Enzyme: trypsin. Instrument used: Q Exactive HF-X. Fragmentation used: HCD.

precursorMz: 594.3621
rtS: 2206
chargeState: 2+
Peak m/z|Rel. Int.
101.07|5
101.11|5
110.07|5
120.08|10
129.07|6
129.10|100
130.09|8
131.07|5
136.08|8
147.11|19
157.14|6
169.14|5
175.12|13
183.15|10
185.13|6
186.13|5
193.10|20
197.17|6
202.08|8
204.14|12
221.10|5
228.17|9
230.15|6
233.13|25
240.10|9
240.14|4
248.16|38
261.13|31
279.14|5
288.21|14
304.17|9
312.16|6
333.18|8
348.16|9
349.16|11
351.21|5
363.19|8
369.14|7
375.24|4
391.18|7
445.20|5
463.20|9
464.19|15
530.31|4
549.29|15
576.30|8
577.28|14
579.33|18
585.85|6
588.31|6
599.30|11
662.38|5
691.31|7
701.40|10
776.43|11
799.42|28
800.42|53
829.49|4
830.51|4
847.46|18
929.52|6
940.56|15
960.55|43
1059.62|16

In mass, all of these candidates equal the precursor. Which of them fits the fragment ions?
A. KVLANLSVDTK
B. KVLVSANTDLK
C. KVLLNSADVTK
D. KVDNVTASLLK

The answer is A.

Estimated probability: 99%
Marked peaks:
m/z 101.11: a1
m/z 129.10: y1-18
m/z 130.09: y1-17
m/z 147.11: y1
m/z 228.17: b2
m/z 230.15: y2-18
m/z 248.16: y2
m/z 363.19: y3
m/z 530.31: y10^2
m/z 549.29: y5
m/z 585.85: p-17^2
m/z 662.38: y6
m/z 776.43: y7
m/z 847.46: y8
m/z 940.56: b9
m/z 960.55: y9
m/z 1059.62: y10